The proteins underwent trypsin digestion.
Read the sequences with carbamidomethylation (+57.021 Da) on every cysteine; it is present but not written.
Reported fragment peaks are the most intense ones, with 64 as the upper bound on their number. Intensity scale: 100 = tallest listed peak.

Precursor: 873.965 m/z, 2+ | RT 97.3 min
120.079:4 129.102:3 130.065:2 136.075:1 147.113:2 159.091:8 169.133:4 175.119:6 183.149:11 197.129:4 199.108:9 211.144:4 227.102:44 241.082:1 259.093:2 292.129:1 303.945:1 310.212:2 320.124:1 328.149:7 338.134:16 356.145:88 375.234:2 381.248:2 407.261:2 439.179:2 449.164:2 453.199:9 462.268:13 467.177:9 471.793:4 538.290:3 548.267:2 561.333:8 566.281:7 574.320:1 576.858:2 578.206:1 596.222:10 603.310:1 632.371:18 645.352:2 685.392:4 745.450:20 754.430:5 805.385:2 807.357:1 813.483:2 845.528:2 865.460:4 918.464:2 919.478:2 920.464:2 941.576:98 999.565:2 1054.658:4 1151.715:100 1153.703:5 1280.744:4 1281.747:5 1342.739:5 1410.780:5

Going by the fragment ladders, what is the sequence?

The precursor sits at m/z 873.965 with charge 2+, so the neutral mass is 1745.915 Da.

y ions, from the C-terminus, starting at water plus a proton (19.018):
y1 175.119: +156.101 = R
y3 375.234: +200.115 = perhaps L/I + S, or T + V (order unknown)
y4 462.268: +87.034 = S
y5 561.333: +99.065 = V
y6 632.371: +71.038 = A
y7 745.450: +113.079 = L/I
y9 941.576: +196.126 = perhaps P + V (order unknown)
y10 1054.658: +113.082 = L/I
y11 1151.715: +97.057 = P
y12 1280.744: +129.029 = E
From the final y ion to the whole peptide (MH+): 466.18 = residues left unassigned

b ions in order from the N-terminus, measured from a proton (1.007):
b? 241.082: +240.075 = residues left unassigned
b? 338.134: +97.052 = P
b? 467.177: +129.043 = E
b? 596.222: +129.045 = E

That gives [240.075]PEEPL[196.126]LAVS[200.115]R; these steps do not settle the rest. L is written for L/I.

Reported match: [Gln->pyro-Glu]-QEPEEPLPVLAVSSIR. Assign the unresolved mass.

240.075 = [Gln->pyro-Glu]-QE (calculated 240.075)
196.126 = PV (calculated 196.121)
200.115 = SI (calculated 200.116)
Calculated mass 1745.920 Da; observed 1745.915 Da.

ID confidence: 0.99
Assignments: internal-PV-CO at 169.13; y1+ at 175.12; internal-PL-CO at 183.15; internal-PV at 197.13; internal-EP-CO at 199.11; internal-PL at 211.14; internal-EP at 227.10; b2+ at 241.08; internal-EE at 259.09; internal-LPV at 310.21; b3-H2O+ at 320.12; b3+ at 338.13; internal-EPE at 356.15; y3+ at 375.23; internal-PVLA at 381.25; internal-PLPV at 407.26; a4+ at 439.18; b4-H2O+ at 449.16; internal-PEEP at 453.20; y4+ at 462.27; b4+ at 467.18; y5+ at 561.33; internal-PEEPL at 566.28; b5-H2O+ at 578.21; b5+ at 596.22; y6+ at 632.37; y7+ at 745.45; p-NH3++ at 865.46; y9+ at 941.58; y10+ at 1054.66; y11+ at 1151.72; y12+ at 1280.74; y12+ isotope at 1281.75